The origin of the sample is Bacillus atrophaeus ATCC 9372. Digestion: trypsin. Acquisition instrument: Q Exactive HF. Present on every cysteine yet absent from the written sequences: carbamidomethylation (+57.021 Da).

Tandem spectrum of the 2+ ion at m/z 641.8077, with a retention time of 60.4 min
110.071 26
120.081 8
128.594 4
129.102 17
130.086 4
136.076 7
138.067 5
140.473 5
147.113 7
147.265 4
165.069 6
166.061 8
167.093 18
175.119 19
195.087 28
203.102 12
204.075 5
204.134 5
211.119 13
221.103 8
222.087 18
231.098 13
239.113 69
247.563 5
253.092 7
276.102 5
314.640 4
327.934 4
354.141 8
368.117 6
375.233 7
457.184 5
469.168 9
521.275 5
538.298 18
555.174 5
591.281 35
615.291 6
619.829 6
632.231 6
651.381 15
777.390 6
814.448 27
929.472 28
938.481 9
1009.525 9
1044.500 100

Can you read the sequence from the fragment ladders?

With m/z 641.8077 and charge 2+, the precursor has a neutral mass of 1281.601 Da.

y ladder from the C-terminus, baseline water + proton = 19.018:
y1 175.119: +156.101 = R
y3 375.233: +200.114 = a gap that fits L/I + S, or T + V (order open)
y4 538.298: +163.065 = Y
y5 651.381: +113.083 = L/I
y6 814.448: +163.067 = Y
y7 929.472: +115.024 = D
y8 1044.500: +115.028 = D
Delta mass, final y ion to intact peptide (MH+): 238.11 = a gap that fits H + T (order open)

With a proton (1.007) as the starting point, the b ladder from the N-terminus reads:
b2 239.113: +238.106 = a gap that fits H + T (order open)
b3 354.141: +115.028 = D
b4 469.168: +115.027 = D
b5 632.231: +163.063 = Y

So far the sequence reads [238.106]DDYLY[200.114]R, with masses in place of the unread parts. I and L are not distinguished.

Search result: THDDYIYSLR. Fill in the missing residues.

238.106 Da is TH, whose residues add up to 238.107.
200.114 Da is SL, whose residues add up to 200.116.
The whole peptide comes to 1281.599 Da, against 1281.601 measured.

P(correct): 99%
Peak identities: y8 1044.50 | b2 239.11 | y9²⁺ 591.28 | y7 929.47 | y6 814.45 | imm H 110.07 | y1 175.12 | y4 538.30 | y5 651.38 | a2 211.12 | b4 469.17 | b3 354.14 | b2-H2O 221.10 | internal-HD 253.09 | y3 375.23 | imm Y 136.08 | internal-HDD 368.12 | b5 632.23 | y4-NH3 521.28